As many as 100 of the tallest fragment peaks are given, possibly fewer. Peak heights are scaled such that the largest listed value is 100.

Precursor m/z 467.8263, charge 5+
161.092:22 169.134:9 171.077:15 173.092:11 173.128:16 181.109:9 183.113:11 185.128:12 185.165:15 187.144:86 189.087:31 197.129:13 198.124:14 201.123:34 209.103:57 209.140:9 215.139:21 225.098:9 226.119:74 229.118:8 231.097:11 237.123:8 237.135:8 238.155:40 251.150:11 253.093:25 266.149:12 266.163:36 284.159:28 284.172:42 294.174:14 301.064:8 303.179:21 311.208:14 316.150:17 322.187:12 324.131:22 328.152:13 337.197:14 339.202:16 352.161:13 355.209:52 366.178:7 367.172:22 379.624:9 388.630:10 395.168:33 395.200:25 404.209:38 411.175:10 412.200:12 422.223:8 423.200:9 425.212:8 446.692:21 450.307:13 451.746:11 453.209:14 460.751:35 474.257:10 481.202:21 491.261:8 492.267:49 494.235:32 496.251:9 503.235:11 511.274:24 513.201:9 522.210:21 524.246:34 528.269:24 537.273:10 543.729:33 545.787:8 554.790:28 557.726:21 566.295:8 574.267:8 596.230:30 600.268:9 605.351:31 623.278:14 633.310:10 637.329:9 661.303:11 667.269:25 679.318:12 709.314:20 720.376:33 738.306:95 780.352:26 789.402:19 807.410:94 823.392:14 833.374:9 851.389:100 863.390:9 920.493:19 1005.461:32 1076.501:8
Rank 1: none found

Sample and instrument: Source species: Rattus norvegicus. Sample conditions: strain: Wistar; material: cerebrospinal fluid extracellular vesicles; extract: size-exclusion EV isolation, RIPA lysis, tryptic digest. Protein cleavage by trypsin. MS used: Q Exactive HF-X.